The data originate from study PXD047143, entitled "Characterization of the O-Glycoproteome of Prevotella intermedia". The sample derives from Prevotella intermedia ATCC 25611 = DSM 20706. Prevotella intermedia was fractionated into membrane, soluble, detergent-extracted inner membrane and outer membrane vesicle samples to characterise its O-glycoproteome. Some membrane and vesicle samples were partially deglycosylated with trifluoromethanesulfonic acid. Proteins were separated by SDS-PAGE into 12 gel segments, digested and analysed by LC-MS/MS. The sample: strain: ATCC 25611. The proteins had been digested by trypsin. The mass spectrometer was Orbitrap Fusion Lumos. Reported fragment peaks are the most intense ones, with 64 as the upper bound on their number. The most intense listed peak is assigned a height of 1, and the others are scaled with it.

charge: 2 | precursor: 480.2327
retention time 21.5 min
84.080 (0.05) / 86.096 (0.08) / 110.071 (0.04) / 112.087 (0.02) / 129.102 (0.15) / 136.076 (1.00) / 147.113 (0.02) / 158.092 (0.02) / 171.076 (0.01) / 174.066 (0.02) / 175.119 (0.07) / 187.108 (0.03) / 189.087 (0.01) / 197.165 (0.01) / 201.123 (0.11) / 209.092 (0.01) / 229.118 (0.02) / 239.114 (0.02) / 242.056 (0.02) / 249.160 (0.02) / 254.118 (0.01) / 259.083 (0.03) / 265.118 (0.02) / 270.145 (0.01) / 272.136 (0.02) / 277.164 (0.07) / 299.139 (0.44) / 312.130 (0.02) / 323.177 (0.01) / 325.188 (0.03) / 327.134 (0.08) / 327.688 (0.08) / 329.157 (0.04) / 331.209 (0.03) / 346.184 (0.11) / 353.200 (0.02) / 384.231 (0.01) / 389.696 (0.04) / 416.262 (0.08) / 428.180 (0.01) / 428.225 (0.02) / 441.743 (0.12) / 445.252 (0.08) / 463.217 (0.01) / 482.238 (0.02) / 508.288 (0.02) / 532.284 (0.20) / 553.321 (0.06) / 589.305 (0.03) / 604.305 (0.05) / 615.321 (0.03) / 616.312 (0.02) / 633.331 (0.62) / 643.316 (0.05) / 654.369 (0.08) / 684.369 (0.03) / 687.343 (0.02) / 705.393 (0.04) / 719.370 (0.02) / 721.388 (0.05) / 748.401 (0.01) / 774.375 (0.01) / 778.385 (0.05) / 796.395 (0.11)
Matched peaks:
ion	m/z
y1	175.119
y3	346.184
y4	445.252
y5	532.284
y6	633.331
y7	796.395
b2	327.134
b3	428.180
y1-17	158.092
y2-17	272.136
y3-17	329.157
y4-17	428.225
y6-18	615.321
y7-18	778.385
y7-18(2+)	389.696
a2	299.139
int TS-18	171.076
int SV	187.108
int TS	189.087
int YT	265.118
imm. R-17	112.087
imm. Y	136.076
Assignment: YYTSVGNR
Confidence: very high
Close rivals: none
Modified residues: none
Molecular formula: C42H62N12O14
Precursor mass error: +0.0 ppm
Intensity explained: 65%
Cleavages seen: 6 of 7
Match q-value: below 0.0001
Measured neutral mass: 958.451 Da
Order not fixed by the main ion series: G6-N7